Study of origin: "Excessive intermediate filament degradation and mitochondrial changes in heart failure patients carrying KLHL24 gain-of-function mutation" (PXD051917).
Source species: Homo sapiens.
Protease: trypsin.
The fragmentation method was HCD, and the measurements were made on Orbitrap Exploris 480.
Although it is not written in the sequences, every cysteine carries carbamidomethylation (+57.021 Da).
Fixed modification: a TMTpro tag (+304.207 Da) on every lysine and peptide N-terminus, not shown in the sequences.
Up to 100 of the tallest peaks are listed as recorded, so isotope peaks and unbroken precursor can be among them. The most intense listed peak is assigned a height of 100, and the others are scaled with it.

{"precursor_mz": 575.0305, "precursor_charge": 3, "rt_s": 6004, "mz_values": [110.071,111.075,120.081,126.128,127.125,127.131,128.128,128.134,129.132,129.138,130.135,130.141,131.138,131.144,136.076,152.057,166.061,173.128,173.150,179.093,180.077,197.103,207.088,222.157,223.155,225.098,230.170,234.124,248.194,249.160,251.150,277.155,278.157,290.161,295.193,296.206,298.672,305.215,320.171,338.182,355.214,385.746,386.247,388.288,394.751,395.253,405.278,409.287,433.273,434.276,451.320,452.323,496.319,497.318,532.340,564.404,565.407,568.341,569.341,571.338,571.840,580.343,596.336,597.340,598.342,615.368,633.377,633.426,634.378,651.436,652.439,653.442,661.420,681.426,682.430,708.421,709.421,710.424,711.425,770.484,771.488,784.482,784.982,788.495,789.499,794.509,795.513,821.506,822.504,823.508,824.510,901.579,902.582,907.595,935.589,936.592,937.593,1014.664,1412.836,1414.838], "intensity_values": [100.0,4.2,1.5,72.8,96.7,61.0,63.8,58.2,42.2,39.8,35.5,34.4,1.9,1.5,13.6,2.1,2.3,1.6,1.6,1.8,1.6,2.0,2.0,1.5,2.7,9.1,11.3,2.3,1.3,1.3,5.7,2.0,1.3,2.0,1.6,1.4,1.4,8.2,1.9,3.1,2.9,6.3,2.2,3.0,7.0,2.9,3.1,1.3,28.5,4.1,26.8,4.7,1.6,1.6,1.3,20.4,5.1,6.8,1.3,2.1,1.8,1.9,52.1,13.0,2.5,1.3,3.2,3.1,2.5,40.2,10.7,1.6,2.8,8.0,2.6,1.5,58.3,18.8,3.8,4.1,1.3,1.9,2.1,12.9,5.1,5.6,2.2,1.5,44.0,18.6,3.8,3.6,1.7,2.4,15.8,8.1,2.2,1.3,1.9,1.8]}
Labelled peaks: y1+ = 451.320; y2+ = 564.404; y3+ = 651.436; y4+ = 788.495; y4++ = 394.751; y5+ = 901.579; y6+ = 1014.664; b1+ = 433.273; b2+ = 596.336; b3+ = 709.421; b4+ = 822.504; b5+ = 935.589; b7++ = 580.343; y3-H2O+ = 633.426; y4-H2O+ = 770.484; y4-H2O++ = 385.746; b7-H2O++ = 571.338; a1+ = 405.278; a2+ = 568.341; a3+ = 681.426; a4+ = 794.509; a5+ = 907.595; int(HS-CO) = 197.103; int(HS-H2O) = 207.088; int(LH-CO) = 223.155; int(HS) = 225.098; int(YL-CO) = 249.160; int(LH) = 251.150; int(YL) = 277.155; int(LHS-H2O) = 320.171; int(LHS) = 338.182; imm(H) = 110.071; imm(Y) = 136.076; cleaved tag = 305.215; reporter ion = 126.128; reporter ion = 127.125; reporter ion = 127.131; reporter ion = 128.128; reporter ion = 128.134; reporter ion = 129.132; reporter ion = 129.138; reporter ion = 130.135; reporter ion = 130.141; reporter ion = 131.138; reporter ion = 131.144; imm(H) 13C = 111.075; y4-H2O++ 13C = 386.247; y4++ 13C = 395.253; b1+ 13C = 434.276; y1+ 13C = 452.323; y2+ 13C = 565.407; a2+ 13C = 569.341; b7-H2O++ 13C = 571.840; b2+ 13C = 597.340; b2+ 13C2 = 598.342; y3+ 13C = 652.439; y3+ 13C2 = 653.442; a3+ 13C = 682.430; b3+ 13C = 710.424; b3+ 13C2 = 711.425; y4-H2O+ 13C = 771.488; y4+ 13C = 789.499; a4+ 13C = 795.513; b4+ 13C = 823.508; b4+ 13C2 = 824.510; y5+ 13C = 902.582; b5+ 13C = 936.592; b5+ 13C2 = 937.593
Best candidate: QYLLLHSLK (99%)
Chemical formula: C69[13C]14H137N15[15N]4O19; Mass error: +0.4 ppm; Matched intensity: 94%; Bond coverage: 8 of 8; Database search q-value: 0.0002; Species: Homo sapiens; Neutral mass: 1722.070 Da